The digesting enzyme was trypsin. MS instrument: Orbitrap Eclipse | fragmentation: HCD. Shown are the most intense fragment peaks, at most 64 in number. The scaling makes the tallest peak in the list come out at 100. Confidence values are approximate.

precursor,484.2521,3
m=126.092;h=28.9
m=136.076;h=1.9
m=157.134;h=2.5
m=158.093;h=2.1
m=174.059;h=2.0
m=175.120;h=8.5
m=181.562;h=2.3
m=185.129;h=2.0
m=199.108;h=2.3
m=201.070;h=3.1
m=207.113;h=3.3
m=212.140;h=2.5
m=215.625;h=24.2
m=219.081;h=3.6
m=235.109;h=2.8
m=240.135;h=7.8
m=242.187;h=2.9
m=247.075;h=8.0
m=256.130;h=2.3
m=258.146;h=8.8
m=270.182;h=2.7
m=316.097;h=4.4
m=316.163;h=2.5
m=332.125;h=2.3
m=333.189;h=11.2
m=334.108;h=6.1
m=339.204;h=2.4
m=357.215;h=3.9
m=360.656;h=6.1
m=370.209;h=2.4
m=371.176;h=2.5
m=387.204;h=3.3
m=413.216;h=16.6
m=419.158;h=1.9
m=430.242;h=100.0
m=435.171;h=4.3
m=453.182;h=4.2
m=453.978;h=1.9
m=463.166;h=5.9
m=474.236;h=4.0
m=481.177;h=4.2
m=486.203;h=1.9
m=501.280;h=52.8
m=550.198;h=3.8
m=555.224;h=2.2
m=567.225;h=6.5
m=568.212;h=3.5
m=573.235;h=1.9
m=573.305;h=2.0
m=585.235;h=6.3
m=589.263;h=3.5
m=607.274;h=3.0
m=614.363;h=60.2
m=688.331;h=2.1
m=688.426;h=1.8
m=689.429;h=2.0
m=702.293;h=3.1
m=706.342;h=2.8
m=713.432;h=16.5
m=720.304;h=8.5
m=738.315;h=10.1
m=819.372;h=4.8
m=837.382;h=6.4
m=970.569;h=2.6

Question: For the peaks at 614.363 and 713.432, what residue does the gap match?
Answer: Taking the difference yields 99.069, in agreement with valine (V), residue mass 99.068.

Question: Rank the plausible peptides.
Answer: MDSFSK[Acetyl]VLAPGTR (confidence 99%)

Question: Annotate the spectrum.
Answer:
126.092	imm. K(ac)-NH3
157.134	int LA-CO
158.093	y1-NH3
175.120	y1
185.129	int LA
207.113	y4-NH3(2+)
215.625	y4(2+)
219.081	a2
235.109	int SF
240.135	int SK[Acetyl]-H2O
242.187	int K[Acetyl]V-CO
247.075	b2
256.130	int PGT
258.146	int SK[Acetyl]
270.182	int K[Acetyl]V
316.097	b3-H2O
316.163	y3-NH3
333.189	y3
334.108	b3
339.204	int LAPG
357.215	int SK[Acetyl]V
360.656	b6-H2O(2+)
413.216	y4-NH3
430.242	y4
453.182	a4
463.166	b4-H2O
481.177	b4
501.280	y5
550.198	b5-H2O
568.212	b5
614.363	y6
713.432	y7
720.304	b6-H2O
738.315	b6
819.372	b7-H2O
837.382	b7
970.569	y9